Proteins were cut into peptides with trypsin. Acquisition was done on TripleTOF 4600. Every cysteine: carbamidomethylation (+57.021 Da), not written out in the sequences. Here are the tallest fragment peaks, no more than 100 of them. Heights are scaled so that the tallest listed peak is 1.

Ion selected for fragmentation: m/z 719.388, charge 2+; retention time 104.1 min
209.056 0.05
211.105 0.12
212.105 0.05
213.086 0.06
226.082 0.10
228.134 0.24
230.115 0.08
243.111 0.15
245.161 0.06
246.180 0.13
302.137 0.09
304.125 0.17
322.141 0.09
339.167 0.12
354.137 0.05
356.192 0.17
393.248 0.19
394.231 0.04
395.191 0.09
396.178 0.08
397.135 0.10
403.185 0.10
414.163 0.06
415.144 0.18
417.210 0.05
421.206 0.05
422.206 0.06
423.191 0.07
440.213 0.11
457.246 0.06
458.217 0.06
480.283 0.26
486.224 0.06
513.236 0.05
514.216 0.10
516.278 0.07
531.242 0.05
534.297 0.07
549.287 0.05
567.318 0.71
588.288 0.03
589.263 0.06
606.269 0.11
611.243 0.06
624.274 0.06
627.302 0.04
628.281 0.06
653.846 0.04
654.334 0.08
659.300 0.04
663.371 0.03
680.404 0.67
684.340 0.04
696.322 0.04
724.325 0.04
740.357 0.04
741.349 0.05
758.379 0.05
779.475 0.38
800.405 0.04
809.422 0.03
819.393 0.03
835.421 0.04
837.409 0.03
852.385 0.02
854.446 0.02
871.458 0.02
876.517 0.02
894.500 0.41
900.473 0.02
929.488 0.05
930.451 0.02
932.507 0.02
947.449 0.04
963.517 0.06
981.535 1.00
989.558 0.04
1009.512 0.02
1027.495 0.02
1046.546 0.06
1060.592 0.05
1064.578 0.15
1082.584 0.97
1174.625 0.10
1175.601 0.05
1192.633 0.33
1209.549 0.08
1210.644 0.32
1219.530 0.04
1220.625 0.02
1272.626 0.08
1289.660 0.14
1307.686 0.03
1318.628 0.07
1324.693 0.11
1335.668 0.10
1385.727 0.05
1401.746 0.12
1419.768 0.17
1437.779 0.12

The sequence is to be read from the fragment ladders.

Precursor m/z 719.388 at 2+ works out to 1436.761 Da neutral mass.

With water plus a proton (19.018) as the starting point, the y ladder from the C-terminus reads:
y2 246.180: +227.162 = tentatively K + V, order unknown
y3 393.248: +147.068 = F
y4 480.283: +87.035 = S
y5 567.318: +87.035 = S
y6 680.404: +113.086 = L/I
y7 779.475: +99.071 = V
y8 894.500: +115.025 = D
y9 981.535: +87.035 = S
y10 1082.584: +101.049 = T
y11 1210.644: +128.060 = Q
y12 1324.693: +114.049 = N
Taking the last y ion from MH+ leaves 113.08 = L/I

Starting from a proton (1.007), the b series reads from the N-terminus:
b2 228.134: +227.127 = tentatively A + R, or L/I + N, or Q + V, order unknown
b3 356.192: +128.058 = Q
b4 457.246: +101.054 = T
b6 659.300: +202.054 = tentatively D + S, order unknown
b7 758.379: +99.079 = V
b8 871.458: +113.079 = L/I

Putting the steps together: LNQTSDVLSSF<gap 227.162>. This is not a full sequence. Each L may be isoleucine.

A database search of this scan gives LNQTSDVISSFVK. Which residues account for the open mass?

- VK: calculated 227.163, observed 227.162
The whole peptide comes to 1436.751 Da, against 1436.761 measured.

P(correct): 99%
Ion assignments:
| m/z | ion |
|---|---|
| 211.105 | b_2-NH3 |
| 212.105 | int QT-H2O |
| 228.134 | b_2 |
| 230.115 | int QT |
| 243.111 | int NQ |
| 246.180 | y_2 |
| 302.137 | int SDV |
| 322.141 | int SSF |
| 339.167 | b_3-NH3 |
| 356.192 | b_3 |
| 393.248 | y_3 |
| 403.185 | int TSDV |
| 440.213 | b_4-NH3 |
| 457.246 | b_4 |
| 480.283 | y_4 |
| 567.318 | y_5 |
| 653.846 | y_12-H2O(2+) |
| 654.334 | y_12-NH3(2+) |
| 659.300 | b_6 |
| 663.371 | y_6-NH3 |
| 680.404 | y_6 |
| 740.357 | b_7-H2O |
| 741.349 | b_7-NH3 |
| 758.379 | b_7 |
| 779.475 | y_7 |
| 854.446 | b_8-NH3 |
| 871.458 | b_8 |
| 894.500 | y_8 |
| 963.517 | y_9-H2O |
| 981.535 | y_9 |
| 1064.578 | y_10-H2O |
| 1082.584 | y_10 |
| 1192.633 | y_11-H2O |
| 1210.644 | y_11 |
| 1324.693 | y_12 |
| 1437.779 | p |